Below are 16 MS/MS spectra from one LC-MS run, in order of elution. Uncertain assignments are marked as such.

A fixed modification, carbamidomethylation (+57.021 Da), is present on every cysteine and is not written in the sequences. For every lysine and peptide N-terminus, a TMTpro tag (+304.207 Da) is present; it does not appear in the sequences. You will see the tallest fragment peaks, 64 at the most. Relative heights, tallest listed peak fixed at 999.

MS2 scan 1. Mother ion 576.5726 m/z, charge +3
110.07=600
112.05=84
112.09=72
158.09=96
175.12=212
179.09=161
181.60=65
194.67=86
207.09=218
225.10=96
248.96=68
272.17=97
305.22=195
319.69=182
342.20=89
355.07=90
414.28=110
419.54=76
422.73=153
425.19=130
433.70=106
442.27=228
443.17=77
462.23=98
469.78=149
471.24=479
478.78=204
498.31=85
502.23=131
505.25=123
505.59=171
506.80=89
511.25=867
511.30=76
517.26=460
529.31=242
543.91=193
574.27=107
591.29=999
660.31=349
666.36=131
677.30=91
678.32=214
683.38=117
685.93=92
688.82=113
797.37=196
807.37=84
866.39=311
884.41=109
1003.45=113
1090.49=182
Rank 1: HSHS(+79.97)HS(+79.97)PMSTR
Est. probability: 0.95
Bonds covered: 5 of 10
Protein: Transformer-2 protein homolog beta (TRA2B, P62995)
Location: 94-104
Ion assignments: 110.07 is immonium H; 112.09 is immonium R-NH3; 158.09 is y(1)-NH3; 175.12 is y(1); 305.22 is cleaved tag; 414.28 is a(1); 442.27 is b(1); 511.30 is b(2)-H2O; 529.31 is b(2); 543.91 is parent-H3PO4+++; 574.27 is y(5)-NH3; 591.29 is y(5); 660.31 is y(6)-H3PO4; 666.36 is b(3); 797.37 is y(7)-H3PO4

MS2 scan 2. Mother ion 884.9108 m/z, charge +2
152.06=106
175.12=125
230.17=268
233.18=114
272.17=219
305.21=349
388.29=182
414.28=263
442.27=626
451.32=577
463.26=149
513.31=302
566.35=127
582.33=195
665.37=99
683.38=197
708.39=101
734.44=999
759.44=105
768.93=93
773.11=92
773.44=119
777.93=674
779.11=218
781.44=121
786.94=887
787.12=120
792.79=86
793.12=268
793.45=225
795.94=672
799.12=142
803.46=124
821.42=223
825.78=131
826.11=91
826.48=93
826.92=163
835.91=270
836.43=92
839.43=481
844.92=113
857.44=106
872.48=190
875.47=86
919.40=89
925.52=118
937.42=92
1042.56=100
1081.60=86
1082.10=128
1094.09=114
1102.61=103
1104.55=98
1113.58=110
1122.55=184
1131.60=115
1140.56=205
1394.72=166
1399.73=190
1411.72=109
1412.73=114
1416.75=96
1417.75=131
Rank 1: HASTS(+79.97)S(+79.97)PADK
Est. probability: 0.45
Lower-ranked matches: HAS(+79.97)TSS(+79.97)PADK, probability 0.40; HAST(+79.97)SS(+79.97)PADK, probability 0.10
The site of the modification is ambiguous.
Protein: E3 ubiquitin-protein ligase UBR4 (UBR4, Q5T4S7)
Location: 1758-1767
Ion assignments under the best match: 305.21 is cleaved tag; 414.28 is a(1); 442.27 is b(1); 451.32 is y(1); 513.31 is b(2); 566.35 is y(2); 582.33 is b(3)-H2O; 683.38 is b(4)-H2O; 734.44 is y(4); 803.46 is y(5)-H3PO4; 937.42 is b(6)-H3PO4

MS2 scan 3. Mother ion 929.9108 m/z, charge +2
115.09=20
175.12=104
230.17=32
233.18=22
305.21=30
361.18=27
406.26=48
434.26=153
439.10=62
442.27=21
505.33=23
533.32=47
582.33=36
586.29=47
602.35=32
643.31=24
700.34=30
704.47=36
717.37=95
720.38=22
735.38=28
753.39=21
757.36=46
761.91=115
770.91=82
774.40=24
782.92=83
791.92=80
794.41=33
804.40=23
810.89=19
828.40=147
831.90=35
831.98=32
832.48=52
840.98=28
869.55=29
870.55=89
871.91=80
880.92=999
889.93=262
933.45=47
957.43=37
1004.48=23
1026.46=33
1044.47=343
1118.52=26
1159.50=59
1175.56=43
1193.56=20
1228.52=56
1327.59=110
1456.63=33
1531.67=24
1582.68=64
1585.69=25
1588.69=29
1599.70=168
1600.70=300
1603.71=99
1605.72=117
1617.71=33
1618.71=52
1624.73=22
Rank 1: EVS(+79.97)DSEAGGGPQGER
Est. probability: 0.98
Bonds covered: 10 of 14
Protein: HIRA-interacting protein 3 (HIRIP3, Q9BW71)
Location: 368-382
Ion assignments: 175.12 is y(1); 305.21 is cleaved tag; 361.18 is y(3); 406.26 is a(1); 434.26 is b(1); 505.33 is a(2); 533.32 is b(2); 586.29 is y(5); 602.35 is b(3)-H3PO4; 643.31 is y(6); 717.37 is b(4)-H3PO4; 757.36 is y(8); 804.40 is b(5)-H3PO4; 828.40 is y(9); 880.92 is parent-H3PO4++; 933.45 is b(6)-H3PO4; 957.43 is y(10); 1004.48 is b(7)-H3PO4; 1026.46 is y(11)-H2O; 1044.47 is y(11); 1118.52 is b(9)-H3PO4; 1175.56 is b(10)-H3PO4; 1228.52 is y(13)-H3PO4; 1327.59 is y(14)-H3PO4

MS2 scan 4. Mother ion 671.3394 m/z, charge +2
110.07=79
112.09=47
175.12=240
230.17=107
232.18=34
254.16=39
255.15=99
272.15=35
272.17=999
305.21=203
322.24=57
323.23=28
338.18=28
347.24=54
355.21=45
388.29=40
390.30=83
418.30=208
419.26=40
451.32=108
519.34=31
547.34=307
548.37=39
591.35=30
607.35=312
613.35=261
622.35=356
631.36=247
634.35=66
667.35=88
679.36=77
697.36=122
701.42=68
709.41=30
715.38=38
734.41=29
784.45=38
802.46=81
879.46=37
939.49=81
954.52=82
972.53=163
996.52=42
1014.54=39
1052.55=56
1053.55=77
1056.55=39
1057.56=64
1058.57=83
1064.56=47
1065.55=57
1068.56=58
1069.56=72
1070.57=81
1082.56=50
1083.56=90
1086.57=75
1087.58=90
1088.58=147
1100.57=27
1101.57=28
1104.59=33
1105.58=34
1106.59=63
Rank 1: IEPGTST(+79.97)PR
Est. probability: 0.98
Bonds covered: 6 of 8
Protein: Ras-specific guanine nucleotide-releasing factor RalGPS2 (RALGPS2, Q86X27)
Location: 284-292
Ion assignments: 112.09 is immonium R-NH3; 175.12 is y(1); 254.16 is y(2)-H2O; 255.15 is y(2)-NH3; 272.17 is y(2); 305.21 is cleaved tag; 355.21 is y(3)-H3PO4; 390.30 is a(1); 418.30 is b(1); 519.34 is a(2); 547.34 is b(2); 622.35 is parent-H3PO4++; 697.36 is y(7)-H3PO4; 701.42 is b(4); 784.45 is b(5)-H2O; 802.46 is b(5); 972.53 is b(7)-H3PO4

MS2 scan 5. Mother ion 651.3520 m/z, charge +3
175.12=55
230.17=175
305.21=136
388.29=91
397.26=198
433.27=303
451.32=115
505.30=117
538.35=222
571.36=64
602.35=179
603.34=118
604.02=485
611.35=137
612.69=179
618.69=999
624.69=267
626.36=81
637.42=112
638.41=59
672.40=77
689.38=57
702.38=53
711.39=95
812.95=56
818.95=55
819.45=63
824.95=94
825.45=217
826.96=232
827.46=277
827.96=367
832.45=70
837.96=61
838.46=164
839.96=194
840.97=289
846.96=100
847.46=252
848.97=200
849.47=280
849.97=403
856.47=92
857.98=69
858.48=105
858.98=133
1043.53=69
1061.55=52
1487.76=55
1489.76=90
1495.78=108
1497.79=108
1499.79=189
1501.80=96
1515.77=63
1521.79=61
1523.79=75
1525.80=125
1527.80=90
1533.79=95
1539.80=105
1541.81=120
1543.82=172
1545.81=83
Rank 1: QTS(+79.97)IETDRVSK
Est. probability: 0.65
Lower-ranked matches: QT(+79.97)SIETDRVSK, probability 0.35
The site of the modification is ambiguous.
Protein: Rab5 GDP/GTP exchange factor (RABGEF1, Q9UJ41)
Location: 130-140
Ion assignments under the best match: 305.21 is cleaved tag; 397.26 is y(4)++; 433.27 is b(1); 451.32 is y(1); 505.30 is y(6)++; 538.35 is y(2); 603.34 is b(3)-H3PO4; 618.69 is parent-H3PO4+++; 626.36 is y(8)++; 637.42 is y(3)

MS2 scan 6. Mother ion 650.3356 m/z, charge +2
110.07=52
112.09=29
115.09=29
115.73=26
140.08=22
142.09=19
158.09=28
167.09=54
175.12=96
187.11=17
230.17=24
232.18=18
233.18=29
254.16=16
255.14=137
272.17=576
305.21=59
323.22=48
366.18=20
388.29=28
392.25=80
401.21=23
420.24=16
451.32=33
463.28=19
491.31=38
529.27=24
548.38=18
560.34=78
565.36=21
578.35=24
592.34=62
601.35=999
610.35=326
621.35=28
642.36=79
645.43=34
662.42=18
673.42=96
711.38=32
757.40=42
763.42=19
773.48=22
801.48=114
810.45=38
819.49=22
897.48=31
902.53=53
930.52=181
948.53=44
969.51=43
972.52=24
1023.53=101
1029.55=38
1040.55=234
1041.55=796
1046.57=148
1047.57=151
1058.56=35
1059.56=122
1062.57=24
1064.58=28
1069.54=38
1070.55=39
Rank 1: SVS(+79.97)LQEPR
Est. probability: 0.99
Bonds covered: 7 of 7
Protein: Inactive rhomboid protein 2 (RHBDF2, Q6PJF5)
Location: 88-95
Ion assignments: 112.09 is immonium R-NH3; 158.09 is y(1)-NH3; 175.12 is y(1); 254.16 is y(2)-H2O; 255.14 is y(2)-NH3; 272.17 is y(2); 305.21 is cleaved tag; 392.25 is b(1); 401.21 is y(3); 491.31 is b(2); 529.27 is y(4); 560.34 is b(3)-H3PO4; 601.35 is parent-H3PO4++; 642.36 is y(5); 673.42 is b(4)-H3PO4; 711.38 is y(6)-H3PO4; 801.48 is b(5)-H3PO4; 810.45 is y(7)-H3PO4; 930.52 is b(6)-H3PO4

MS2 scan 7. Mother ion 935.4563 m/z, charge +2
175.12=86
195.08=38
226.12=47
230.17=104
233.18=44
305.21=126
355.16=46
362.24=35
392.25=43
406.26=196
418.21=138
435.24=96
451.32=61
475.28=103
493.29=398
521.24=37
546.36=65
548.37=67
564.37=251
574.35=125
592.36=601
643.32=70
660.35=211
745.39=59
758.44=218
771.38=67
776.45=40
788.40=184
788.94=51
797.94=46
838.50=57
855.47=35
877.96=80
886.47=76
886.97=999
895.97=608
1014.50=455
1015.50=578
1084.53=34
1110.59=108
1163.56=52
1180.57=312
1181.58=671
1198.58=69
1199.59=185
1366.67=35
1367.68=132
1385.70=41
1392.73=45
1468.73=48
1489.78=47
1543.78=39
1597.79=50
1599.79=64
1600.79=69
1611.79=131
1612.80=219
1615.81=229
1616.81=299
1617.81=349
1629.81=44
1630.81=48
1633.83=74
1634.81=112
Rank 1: TSVPS(+79.97)PEQPQPYR
Est. probability: 0.99
Bonds covered: 8 of 12
Protein: DENN domain-containing protein 1A (DENND1A, Q8TEH3)
Location: 519-531
Ion assignments: 175.12 is y(1); 305.21 is cleaved tag; 355.16 is int. PEQ; 406.26 is b(1); 418.21 is y(3)-NH3; 435.24 is y(3); 475.28 is b(2)-H2O; 493.29 is b(2); 564.37 is a(3); 574.35 is b(3)-H2O; 592.36 is b(3); 643.32 is y(5)-NH3; 660.35 is y(5); 758.44 is b(5)-H3PO4; 771.38 is y(6)-NH3; 788.40 is y(6); 886.47 is parent-H3PO4++; 1014.50 is y(8); 1015.50 is y(8) M+1; 1180.57 is y(10)-H3PO4; 1366.67 is y(12)-H3PO4

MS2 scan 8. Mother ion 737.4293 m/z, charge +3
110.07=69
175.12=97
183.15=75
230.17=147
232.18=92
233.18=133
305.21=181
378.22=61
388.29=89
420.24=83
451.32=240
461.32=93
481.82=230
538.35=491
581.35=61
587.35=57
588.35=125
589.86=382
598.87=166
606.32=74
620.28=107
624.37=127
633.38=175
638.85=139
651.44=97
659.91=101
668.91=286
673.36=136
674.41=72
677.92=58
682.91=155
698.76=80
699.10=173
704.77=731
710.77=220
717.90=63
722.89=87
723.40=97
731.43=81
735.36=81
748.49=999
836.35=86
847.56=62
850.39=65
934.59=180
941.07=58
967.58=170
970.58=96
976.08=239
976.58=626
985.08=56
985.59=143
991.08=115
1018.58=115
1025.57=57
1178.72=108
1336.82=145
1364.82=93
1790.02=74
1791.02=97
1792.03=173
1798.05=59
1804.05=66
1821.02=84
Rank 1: RKS(+79.97)TDSVPISK
Est. probability: 0.98
Bonds covered: 7 of 10
Protein: Transforming acidic coiled-coil-containing protein 2 (TACC2, O95359)
Location: 2070-2080
Ion assignments: 305.21 is cleaved tag; 451.32 is y(1); 461.32 is b(1); 481.82 is b(3)-H3PO4++; 538.35 is y(2); 589.86 is b(5)-H3PO4++; 633.38 is b(6)-H3PO4++; 638.85 is b(5)++; 651.44 is y(3); 673.36 is b(6)-H2O++; 682.91 is b(7)-H3PO4++; 704.77 is parent-H3PO4+++; 722.89 is b(7)-H2O++; 723.40 is b(7)-H2O++ M+1; 731.43 is parent-H2O+++; 748.49 is y(4); 847.56 is y(5); 934.59 is y(6); 1178.72 is b(5)-H3PO4; 1364.82 is b(7)-H3PO4

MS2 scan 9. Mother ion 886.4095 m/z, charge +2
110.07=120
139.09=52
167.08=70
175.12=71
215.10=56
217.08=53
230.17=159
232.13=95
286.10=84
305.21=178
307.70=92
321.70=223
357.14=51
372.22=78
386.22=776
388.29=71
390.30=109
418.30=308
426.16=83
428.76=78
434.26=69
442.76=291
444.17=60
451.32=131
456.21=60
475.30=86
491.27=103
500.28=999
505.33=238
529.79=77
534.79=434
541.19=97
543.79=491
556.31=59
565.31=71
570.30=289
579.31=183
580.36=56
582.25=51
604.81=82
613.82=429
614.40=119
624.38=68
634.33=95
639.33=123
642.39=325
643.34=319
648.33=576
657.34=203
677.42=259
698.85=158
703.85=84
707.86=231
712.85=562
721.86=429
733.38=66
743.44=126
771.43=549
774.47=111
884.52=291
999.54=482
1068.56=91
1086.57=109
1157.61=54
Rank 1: ISHELDSAS(+79.97)SEVN
Est. probability: 0.85
Lower-ranked matches: ISHELDSASS(+79.97)EVN, probability 0.10
The site of the modification is ambiguous.
Bonds covered: 9 of 12
Protein: Osteopontin (SPP1, P10451)
Location: 302-314
Ion assignments under the best match: 110.07 is immonium H; 215.10 is y(2)-NH3; 217.08 is int. SE; 232.13 is y(2); 305.21 is cleaved tag; 390.30 is a(1); 418.30 is b(1); 491.27 is b(6)-H2O++; 500.28 is b(6)++; 505.33 is b(2); 534.79 is b(7)-H2O++; 543.79 is b(7)++; 570.30 is b(8)-H2O++; 579.31 is b(8)++; 613.82 is b(9)-H3PO4++; 614.40 is a(3); 624.38 is b(3)-H2O; 642.39 is b(3); 657.34 is b(10)-H3PO4++; 721.86 is b(11)-H3PO4++; 743.44 is a(4); 771.43 is b(4); 884.52 is b(5); 999.54 is b(6); 1068.56 is b(7)-H2O; 1086.57 is b(7); 1157.61 is b(8)

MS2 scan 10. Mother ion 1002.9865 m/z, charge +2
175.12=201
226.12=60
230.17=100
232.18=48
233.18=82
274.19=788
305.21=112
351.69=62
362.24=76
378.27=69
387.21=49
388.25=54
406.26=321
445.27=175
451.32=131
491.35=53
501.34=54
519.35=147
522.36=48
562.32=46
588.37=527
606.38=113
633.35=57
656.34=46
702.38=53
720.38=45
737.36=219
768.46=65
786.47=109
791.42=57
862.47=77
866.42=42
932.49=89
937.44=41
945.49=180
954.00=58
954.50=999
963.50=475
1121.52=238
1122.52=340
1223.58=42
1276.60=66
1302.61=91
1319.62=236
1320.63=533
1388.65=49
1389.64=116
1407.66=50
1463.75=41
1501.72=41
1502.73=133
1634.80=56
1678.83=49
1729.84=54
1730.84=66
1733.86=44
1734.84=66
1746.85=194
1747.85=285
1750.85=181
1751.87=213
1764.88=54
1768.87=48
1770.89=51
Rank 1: TLS(+79.97)PTPSAEGYQDVR
Est. probability: 0.95
Bonds covered: 8 of 14
Protein: Actin-binding LIM protein 1 (ABLIM1, O14639)
Location: 429-443
Ion assignments: 175.12 is y(1); 274.19 is y(2); 305.21 is cleaved tag; 378.27 is a(1); 406.26 is b(1); 491.35 is a(2); 501.34 is b(2)-H2O; 519.35 is b(2); 588.37 is b(3)-H3PO4; 737.36 is y(6); 786.47 is b(5)-H3PO4; 937.44 is y(8); 954.00 is parent-H3PO4++; 1121.52 is y(10); 1319.62 is y(12); 1388.65 is y(13)-H3PO4; 1501.72 is y(14)-H3PO4

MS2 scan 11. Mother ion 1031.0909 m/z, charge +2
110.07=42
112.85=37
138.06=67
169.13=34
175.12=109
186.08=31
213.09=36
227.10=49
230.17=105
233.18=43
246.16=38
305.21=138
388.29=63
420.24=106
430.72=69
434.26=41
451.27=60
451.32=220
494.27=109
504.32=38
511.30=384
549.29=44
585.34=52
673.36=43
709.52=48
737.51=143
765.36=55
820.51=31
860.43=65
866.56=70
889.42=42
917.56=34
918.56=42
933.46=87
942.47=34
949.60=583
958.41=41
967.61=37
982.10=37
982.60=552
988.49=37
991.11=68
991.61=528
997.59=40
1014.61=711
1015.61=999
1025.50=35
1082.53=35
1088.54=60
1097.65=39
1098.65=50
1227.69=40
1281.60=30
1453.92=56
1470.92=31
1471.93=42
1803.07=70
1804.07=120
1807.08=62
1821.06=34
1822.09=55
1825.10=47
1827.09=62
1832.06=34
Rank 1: KET(+79.97)PPPLVPPAAR
Est. probability: 0.99
Bonds covered: 8 of 12
Protein: Methylosome protein WDR77 (WDR77, Q9BQA1)
Location: 3-15
Ion assignments: 175.12 is y(1); 246.16 is y(2); 305.21 is cleaved tag; 494.27 is y(5)-NH3; 504.32 is int. PPPLV; 511.30 is y(5); 709.52 is a(1); 737.51 is b(1); 820.51 is y(8); 866.56 is b(2); 917.56 is y(9); 949.60 is b(3)-H3PO4; 982.10 is parent-H3PO4++; 997.59 is y(10)-NH3; 1014.61 is y(10); 1097.65 is y(11)-H3PO4; 1098.65 is y(11)-H3PO4 M+1

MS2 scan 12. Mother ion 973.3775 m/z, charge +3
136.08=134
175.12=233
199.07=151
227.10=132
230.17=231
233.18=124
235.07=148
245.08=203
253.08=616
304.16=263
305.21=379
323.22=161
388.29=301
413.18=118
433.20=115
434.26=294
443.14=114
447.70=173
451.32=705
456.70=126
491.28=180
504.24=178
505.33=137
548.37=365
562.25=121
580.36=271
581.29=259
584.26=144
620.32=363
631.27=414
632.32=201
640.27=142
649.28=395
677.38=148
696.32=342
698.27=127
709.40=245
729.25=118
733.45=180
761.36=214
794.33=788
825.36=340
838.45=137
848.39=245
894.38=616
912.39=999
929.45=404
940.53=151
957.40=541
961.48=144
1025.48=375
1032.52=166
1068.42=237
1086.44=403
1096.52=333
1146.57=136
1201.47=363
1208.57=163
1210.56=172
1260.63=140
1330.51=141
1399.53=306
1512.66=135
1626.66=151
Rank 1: EM(+15.99)DESLANLS(+79.97)EDEYYS(+79.97)EEER
Est. probability: 0.99
Bonds covered: 13 of 19
Protein: Lysine-specific histone demethylase 1A (KDM1A, O60341)
Location: 122-141
Ion assignments: 136.08 is immonium Y; 175.12 is y(1); 245.08 is int. DE; 304.16 is y(2); 305.21 is cleaved tag; 433.20 is y(3); 434.26 is b(1); 562.25 is y(4); 581.29 is b(2); 631.27 is y(5)-H3PO4; 632.32 is b(3)-CH4SO; 696.32 is b(3); 729.25 is y(5); 761.36 is b(4)-CH4SO; 794.33 is y(6)-H3PO4; 825.36 is b(4); 848.39 is b(5)-CH4SO; 894.38 is b(5)-H2O; 912.39 is b(5); 957.40 is y(7)-H3PO4; 961.48 is b(6)-CH4SO; 1025.48 is b(6); 1032.52 is b(7)-CH4SO; 1086.44 is y(8)-H3PO4; 1096.52 is b(7); 1146.57 is b(8)-CH4SO; 1201.47 is y(9)-H3PO4; 1210.56 is b(8); 1330.51 is y(10)-H3PO4

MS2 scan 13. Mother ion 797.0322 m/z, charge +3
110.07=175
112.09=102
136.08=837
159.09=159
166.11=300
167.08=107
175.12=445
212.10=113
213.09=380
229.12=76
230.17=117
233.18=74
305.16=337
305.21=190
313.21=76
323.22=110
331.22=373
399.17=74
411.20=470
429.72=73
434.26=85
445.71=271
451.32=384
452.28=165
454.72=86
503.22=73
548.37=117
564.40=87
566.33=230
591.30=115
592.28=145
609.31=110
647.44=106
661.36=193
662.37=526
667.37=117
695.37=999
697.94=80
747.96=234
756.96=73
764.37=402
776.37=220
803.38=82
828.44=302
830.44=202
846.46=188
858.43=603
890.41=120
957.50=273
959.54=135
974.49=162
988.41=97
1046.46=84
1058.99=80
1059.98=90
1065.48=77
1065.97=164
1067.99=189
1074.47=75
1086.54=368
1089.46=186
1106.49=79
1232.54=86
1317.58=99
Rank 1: FNEYVEVTDS(+79.97)PDYDRR
Est. probability: 0.90
Bonds covered: 10 of 15
Protein: Phosphatase and actin regulator 2 (PHACTR2, O75167)
Location: 576-591
Ion assignments: 112.09 is immonium R-NH3; 136.08 is immonium Y; 166.11 is y(2)++; 175.12 is y(1); 213.09 is int. PD; 229.12 is int. VE; 305.16 is y(4)++; 305.21 is cleaved tag; 313.21 is y(2)-H2O; 331.22 is y(2); 411.20 is y(6)++; 445.71 is y(7)-H3PO4++; 452.28 is b(1); 503.22 is y(8)-H3PO4++; 566.33 is b(2); 591.30 is y(4)-H2O; 592.28 is y(4)-NH3; 609.31 is y(4); 667.37 is a(3); 695.37 is b(3); 764.37 is parent-H3PO4+++; 803.38 is y(6)-H2O; 830.44 is a(4); 858.43 is b(4); 890.41 is y(7)-H3PO4; 957.50 is b(5); 1058.99 is b(15)-H3PO4++; 1086.54 is b(6); 1106.49 is y(9)-H3PO4

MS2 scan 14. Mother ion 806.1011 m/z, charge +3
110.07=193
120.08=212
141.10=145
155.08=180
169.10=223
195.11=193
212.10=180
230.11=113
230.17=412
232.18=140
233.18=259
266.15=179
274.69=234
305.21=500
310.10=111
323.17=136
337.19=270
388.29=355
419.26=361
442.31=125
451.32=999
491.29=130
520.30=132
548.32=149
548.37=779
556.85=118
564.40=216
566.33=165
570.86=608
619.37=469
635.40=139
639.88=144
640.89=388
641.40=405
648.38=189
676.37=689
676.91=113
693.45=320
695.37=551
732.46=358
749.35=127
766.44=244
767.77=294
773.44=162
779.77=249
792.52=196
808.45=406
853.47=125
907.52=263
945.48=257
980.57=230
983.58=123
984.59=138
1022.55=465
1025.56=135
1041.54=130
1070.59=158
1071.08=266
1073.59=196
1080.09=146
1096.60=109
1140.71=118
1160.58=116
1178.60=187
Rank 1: NFELVDSS(+79.97)PCKK
Est. probability: 0.75
Lower-ranked matches: NFELVDS(+79.97)SPCKK, probability 0.25
The site of the modification is ambiguous.
Protein: Serine/threonine-protein kinase greatwall (MASTL, Q96GX5)
Location: 446-457
Ion assignments under the best match: 120.08 is immonium F; 305.21 is cleaved tag; 419.26 is b(1); 442.31 is y(2)++; 451.32 is y(1); 548.32 is b(2)-H2O; 566.33 is b(2); 570.86 is y(4)++; 695.37 is b(3); 773.44 is parent-H3PO4+++; 808.45 is b(4); 907.52 is b(5); 1022.55 is b(6); 1140.71 is y(4); 1178.60 is b(8)-H3PO4

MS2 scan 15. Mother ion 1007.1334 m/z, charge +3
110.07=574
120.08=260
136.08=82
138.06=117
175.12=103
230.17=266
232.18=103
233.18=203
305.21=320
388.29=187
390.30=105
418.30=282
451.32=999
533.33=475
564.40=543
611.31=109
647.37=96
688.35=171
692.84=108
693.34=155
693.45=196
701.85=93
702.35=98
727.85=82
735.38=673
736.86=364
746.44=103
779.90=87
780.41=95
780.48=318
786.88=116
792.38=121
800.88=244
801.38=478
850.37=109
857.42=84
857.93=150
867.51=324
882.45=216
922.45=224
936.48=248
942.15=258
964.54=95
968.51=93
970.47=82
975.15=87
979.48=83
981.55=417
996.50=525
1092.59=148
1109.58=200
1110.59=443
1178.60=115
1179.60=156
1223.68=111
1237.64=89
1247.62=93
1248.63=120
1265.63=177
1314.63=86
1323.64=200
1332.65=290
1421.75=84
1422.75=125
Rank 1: LDSDFNIS(+79.97)SHS(+79.97)ELENSSELK
Est. probability: 0.60
Lower-ranked matches: LDSDFNISS(+79.97)HS(+79.97)ELENSSELK, probability 0.35
The site of the modification is ambiguous.
Protein: Protein ITPRID2 (ITPRID2, P28290)
Location: 417-436
Ion assignments under the best match: 110.07 is immonium H; 120.08 is immonium F; 305.21 is cleaved tag; 390.30 is a(1); 418.30 is b(1); 451.32 is y(1); 533.33 is b(2); 564.40 is y(2); 693.45 is y(3); 701.85 is b(10)-H3PO4++; 702.35 is b(10)-H3PO4++ M+1; 735.38 is b(4); 779.90 is y(11)-H3PO4++; 780.41 is y(11)-H3PO4++ M+1; 780.48 is y(4); 867.51 is y(5); 882.45 is b(5); 964.54 is y(6)-NH3; 968.51 is a(6); 981.55 is y(6); 996.50 is b(6); 1092.59 is y(7)-H2O; 1109.58 is b(7); 1110.59 is y(7); 1178.60 is b(8)-H3PO4; 1179.60 is b(8)-H3PO4 M+1; 1223.68 is y(8); 1265.63 is b(9)-H3PO4; 1421.75 is y(10)-H3PO4; 1422.75 is y(10)-H3PO4 M+1

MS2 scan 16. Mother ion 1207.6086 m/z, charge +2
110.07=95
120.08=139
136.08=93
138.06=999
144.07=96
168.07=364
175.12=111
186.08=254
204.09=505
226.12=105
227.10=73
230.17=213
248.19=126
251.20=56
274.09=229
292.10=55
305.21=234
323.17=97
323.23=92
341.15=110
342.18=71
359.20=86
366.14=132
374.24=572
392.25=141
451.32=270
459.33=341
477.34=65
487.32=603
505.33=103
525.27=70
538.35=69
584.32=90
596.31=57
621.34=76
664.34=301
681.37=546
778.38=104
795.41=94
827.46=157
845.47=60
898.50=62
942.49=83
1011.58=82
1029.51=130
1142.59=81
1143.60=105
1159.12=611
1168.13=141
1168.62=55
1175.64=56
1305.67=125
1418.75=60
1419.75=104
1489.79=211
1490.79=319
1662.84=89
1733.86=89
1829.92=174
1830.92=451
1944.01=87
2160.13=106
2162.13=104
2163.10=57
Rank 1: S(+79.97)LPAGDALYLSFNPPQPSR
Est. probability: 0.99
Bonds covered: 12 of 18
Protein: Rho guanine nucleotide exchange factor 2 (ARHGEF2, Q92974)
Location: 886-904
Ion assignments: 120.08 is immonium F; 136.08 is immonium Y; 175.12 is y(1); 226.12 is int. PAG; 305.21 is cleaved tag; 323.17 is int. PPQ; 341.15 is int. PAGD; 342.18 is y(3)-NH3; 359.20 is y(3); 487.32 is b(2)-H3PO4; 525.27 is int. PAGDAL; 584.32 is y(5); 664.34 is b(3)-H2O; 681.37 is y(6); 778.38 is y(7)-NH3; 795.41 is y(7); 827.46 is b(6)-H3PO4; 898.50 is b(7)-H3PO4; 942.49 is y(8); 1011.58 is b(8)-H3PO4; 1029.51 is y(9); 1142.59 is y(10); 1143.60 is y(10) M+1; 1305.67 is y(11); 1418.75 is y(12); 1489.79 is y(13); 1490.79 is y(13) M+1; 1733.86 is b(13); 1829.92 is y(17); 1830.92 is b(14)

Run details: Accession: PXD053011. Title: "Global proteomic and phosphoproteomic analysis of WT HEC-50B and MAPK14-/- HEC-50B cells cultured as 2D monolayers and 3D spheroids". Sample species: Homo sapiens. Recorded for this sample: strain: HEC-50B; material: cells; time: 12 days culture; extract: phosphopeptides (Fe-NTA enrichment); mixed conditions: wild type and MAPK14 knockout, 2D monolayer and 3D spheroid; fraction: 1. Digested with trypsin. The instrument in this experiment was Orbitrap Exploris 480; ions were fragmented by HCD.